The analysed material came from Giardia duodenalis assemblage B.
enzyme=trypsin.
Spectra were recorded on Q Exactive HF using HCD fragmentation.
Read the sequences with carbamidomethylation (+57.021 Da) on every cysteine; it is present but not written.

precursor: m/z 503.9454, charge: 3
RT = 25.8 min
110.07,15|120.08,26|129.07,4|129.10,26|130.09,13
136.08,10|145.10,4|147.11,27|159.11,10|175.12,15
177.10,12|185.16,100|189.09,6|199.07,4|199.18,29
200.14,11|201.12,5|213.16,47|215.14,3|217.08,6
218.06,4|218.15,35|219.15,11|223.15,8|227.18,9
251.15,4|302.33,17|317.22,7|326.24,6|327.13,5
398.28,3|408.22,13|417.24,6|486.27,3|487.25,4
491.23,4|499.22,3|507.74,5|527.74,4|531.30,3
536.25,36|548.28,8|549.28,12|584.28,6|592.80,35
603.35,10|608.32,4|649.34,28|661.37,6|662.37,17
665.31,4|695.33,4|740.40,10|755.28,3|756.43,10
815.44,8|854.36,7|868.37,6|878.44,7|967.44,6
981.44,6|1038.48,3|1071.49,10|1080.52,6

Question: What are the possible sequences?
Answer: VIILGCNHGGTAVAK
Match probability: 0.99

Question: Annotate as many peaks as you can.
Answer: a2 (185.16); b2 (213.16); y11++ (536.25); y12++ (592.80); y2 (218.15); internal II-CO (199.18); y13++ (649.34); y1 (147.11); y1-H2O (129.10); immonium H (110.07); y1-NH3 (130.09); y2-H2O (200.14); y3++ (159.11); y8 (740.40); y7 (603.35); y11 (1071.49); internal II (227.18); y3 (317.22); y12-NH3++ (584.28); b3 (326.24); y2-NH3 (201.12); y10++ (507.74); internal GC (218.06); y11-NH3++ (527.74); y10-NH3++ (499.22)